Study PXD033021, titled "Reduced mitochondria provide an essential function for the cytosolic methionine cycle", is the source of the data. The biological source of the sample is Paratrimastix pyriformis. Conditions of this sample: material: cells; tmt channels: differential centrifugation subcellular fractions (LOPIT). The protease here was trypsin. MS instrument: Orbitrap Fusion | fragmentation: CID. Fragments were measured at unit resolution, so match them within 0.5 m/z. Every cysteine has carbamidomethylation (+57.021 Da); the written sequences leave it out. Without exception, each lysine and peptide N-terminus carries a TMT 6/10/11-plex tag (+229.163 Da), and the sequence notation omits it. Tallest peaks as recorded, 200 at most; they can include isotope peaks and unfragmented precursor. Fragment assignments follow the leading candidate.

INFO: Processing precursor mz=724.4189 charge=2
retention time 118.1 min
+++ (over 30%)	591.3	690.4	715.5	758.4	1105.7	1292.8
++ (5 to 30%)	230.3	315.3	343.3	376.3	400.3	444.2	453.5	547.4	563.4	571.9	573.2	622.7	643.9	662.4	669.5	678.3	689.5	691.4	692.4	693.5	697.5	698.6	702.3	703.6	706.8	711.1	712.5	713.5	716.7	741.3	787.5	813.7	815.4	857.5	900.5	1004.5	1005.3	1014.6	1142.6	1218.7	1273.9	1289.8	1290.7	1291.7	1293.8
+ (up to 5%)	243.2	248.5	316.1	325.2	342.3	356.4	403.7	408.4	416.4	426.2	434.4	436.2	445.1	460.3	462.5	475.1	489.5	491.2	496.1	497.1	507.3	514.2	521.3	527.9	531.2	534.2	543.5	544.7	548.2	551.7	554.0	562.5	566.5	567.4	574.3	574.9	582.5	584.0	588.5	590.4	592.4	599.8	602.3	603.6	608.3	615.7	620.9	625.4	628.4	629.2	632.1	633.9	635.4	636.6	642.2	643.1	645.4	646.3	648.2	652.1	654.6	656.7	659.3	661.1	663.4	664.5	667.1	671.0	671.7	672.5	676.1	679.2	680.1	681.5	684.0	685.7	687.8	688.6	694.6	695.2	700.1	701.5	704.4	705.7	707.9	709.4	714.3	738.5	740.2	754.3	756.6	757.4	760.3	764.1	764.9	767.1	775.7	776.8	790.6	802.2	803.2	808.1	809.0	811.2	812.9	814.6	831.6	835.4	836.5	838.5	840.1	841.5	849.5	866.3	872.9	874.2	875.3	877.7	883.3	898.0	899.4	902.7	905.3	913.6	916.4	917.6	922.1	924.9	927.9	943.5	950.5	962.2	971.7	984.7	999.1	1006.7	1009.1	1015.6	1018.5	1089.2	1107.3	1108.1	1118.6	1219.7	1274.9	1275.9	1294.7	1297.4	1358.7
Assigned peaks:
315.3  a1
343.3  b1
426.2  b2-H2O
444.2  b2
445.1  b2 13C
563.4  a3
591.3  b3
592.4  b3 13C
662.4  a4
690.4  b4
691.4  b4 13C
715.5  prec-H2O^2
741.3  y6-NH3
758.4  y6
787.5  b5
857.5  y7
900.5  b6
1004.5  y8
1005.3  y8 13C
1014.6  b7
1015.6  b7 13C
1105.7  y9
1142.6  b8
1273.9  b9
1274.9  b9 13C
Ranked matches:
* LTFVPLNQMR [confident, 99%]
Mods: only the fixed ones; Backbone bonds with an ion: 9 of 9; Protein match: Structural maintenance of chromosomes protein (PAPYR_1950, A0ABQ8UV10); Position in protein: 609-618